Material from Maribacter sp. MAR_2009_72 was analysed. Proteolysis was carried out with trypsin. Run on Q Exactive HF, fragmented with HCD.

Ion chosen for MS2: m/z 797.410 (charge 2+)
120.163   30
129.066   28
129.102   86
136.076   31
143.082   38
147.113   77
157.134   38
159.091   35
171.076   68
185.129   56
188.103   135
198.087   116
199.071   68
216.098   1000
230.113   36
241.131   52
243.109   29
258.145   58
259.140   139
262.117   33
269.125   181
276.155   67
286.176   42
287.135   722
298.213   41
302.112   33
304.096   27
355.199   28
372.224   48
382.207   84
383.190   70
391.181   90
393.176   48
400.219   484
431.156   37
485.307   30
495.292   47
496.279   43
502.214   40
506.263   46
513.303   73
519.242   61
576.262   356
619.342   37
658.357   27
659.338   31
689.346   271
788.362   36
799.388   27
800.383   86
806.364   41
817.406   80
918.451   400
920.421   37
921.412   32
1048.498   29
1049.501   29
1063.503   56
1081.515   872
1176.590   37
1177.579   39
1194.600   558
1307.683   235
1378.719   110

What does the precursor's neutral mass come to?
Neutral mass: 1592.805 Da; formula: (m/z − 1.00728) × 2.

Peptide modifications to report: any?
No modification to report.

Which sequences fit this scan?
NTALIYTQLGQDEK
Match confidence: 0.99

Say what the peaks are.
216.098	b2
1081.515	y9
287.135	b3
1194.600	y10
400.219	b4
918.451	y8
576.262	y5
689.346	y6
1307.683	y11
269.125	b3-H2O
259.140	a3
188.103	a2
198.087	b2-H2O
1378.719	y12
391.181	y3
800.383	y7-NH3
129.102	y1-H2O
382.207	b4-H2O
817.406	y7
147.113	y1
513.303	b5
383.190	b4-NH3
199.071	b2-NH3
276.155	y2
519.242	y4
258.145	y2-H2O
1063.503	y9-H2O
185.129	internal AL
372.224	a4
393.176	internal YTQ
495.292	b5-H2O
506.263	internal IYTQ
496.279	b5-NH3
286.176	internal TAL
298.213	internal ALI
502.214	y4-NH3
1177.579	y10-NH3
157.134	internal AL-CO
1176.590	y10-H2O
230.113	internal TQ
136.076	imm Y
659.338	b6-NH3
485.307	a5
799.388	y7-H2O
658.357	b6-H2O

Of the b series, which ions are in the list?
b2, b3, b4 and b5.

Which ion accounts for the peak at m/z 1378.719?
The signal at m/z 1378.719 is annotated y12: the last 12 residues (ALIYTQLGQDEK), charge 1+.

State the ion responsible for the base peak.
The ion b2 accounts for m/z 216.098: the first 2 residues (NT), charge 1+.

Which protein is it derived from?
Tetratricopeptide repeat-containing protein (SAMN05192540_0020, A0A1H4J1T3, Maribacter dokdonensis), residues 232 to 245.